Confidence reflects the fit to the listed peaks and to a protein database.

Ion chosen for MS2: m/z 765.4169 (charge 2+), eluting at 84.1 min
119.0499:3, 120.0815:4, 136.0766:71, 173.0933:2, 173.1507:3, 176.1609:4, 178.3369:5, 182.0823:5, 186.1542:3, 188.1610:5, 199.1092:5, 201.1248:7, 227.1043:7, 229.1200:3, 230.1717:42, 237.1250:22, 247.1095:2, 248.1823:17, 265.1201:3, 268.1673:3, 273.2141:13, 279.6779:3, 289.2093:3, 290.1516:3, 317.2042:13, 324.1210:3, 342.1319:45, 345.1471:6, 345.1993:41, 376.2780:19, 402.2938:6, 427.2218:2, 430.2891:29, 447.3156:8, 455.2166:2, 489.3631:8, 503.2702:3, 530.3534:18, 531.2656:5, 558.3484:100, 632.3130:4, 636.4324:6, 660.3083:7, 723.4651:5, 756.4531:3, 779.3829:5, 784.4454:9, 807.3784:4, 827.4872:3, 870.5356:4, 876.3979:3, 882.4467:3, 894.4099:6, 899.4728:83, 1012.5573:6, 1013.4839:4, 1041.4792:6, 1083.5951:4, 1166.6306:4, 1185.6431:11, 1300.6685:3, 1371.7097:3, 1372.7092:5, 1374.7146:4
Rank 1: (+229.16)-N(+0.98)GEEFSFLK(+229.16)
Probability correct: 99%
Runners-up: none found
PTMs: a TMT 6/10/11-plex tag on the N-terminus, deamidation on N1 and a TMT 6/10/11-plex tag on K9 | Precursor error: +0.9 ppm | Protein match: Neuroserpin (SERPINI1, Q99574) | Organism: Homo sapiens
Fragment assignments: 376.2780 = y1 +K(+229.16); 489.3631 = y2 +L; 636.4324 = y3 +F; 723.4651 = y4 +S; 870.5356 = y5 +F; 1185.6431 = y8 +GEE; 345.1993 = b1 +(+229.16)-N(+0.98); 531.2656 = b3 +GE; 660.3083 = b4 +E; 807.3784 = b5 +F; 894.4099 = b6 +S; 1041.4792 = b7 +F; 876.3979 = b6-H2O; 317.2042 = a1; 503.2702 = a3; 632.3130 = a4; 779.3829 = a5; 1013.4839 = a7; 120.0815 = F immonium; 230.1717 = intact tag

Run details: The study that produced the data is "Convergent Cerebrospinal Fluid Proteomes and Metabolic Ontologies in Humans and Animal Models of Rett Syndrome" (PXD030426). Species in the dataset: Homo sapiens and Rattus norvegicus. The enzyme used for digestion was trypsin. Tandem mass spectra were obtained on Orbitrap Fusion Lumos by means of HCD fragmentation.